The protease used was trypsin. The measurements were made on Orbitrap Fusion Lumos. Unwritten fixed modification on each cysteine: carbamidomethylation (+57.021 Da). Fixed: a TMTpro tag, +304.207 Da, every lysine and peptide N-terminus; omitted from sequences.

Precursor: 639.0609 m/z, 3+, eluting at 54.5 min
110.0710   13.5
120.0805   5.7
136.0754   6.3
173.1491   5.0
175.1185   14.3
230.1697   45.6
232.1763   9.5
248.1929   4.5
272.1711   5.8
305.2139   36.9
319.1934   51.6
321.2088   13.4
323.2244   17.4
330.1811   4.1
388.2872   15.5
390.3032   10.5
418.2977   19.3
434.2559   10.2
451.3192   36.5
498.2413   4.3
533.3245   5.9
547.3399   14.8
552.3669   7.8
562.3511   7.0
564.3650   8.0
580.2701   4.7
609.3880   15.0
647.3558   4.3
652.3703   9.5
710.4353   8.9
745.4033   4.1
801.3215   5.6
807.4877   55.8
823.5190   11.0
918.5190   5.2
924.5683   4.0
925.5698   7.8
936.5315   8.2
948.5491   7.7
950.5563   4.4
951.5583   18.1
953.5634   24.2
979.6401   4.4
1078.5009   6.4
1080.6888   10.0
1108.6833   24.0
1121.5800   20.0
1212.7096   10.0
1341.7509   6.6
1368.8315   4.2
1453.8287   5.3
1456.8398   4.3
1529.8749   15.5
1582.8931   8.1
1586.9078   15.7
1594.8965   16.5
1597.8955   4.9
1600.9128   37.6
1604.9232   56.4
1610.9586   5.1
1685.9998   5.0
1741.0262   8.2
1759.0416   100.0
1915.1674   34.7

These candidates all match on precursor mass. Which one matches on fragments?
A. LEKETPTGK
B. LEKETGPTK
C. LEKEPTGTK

C, LEKEPTGTK. Matched ions (b and y): 9 for A, 9 for B and 11 for C.

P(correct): 99%
Fragment matches:
- 451.32: y1
- 552.37: y2
- 609.39: y3
- 710.44: y4
- 807.49: y5
- 936.53: y6
- 1368.83: y7
- 418.30: b1
- 547.34: b2
- 979.64: b3
- 1108.68: b4
- 918.52: y6-H2O
- 390.30: a1
- 1080.69: a4
- 1915.17: prec
- 305.21: cleaved tag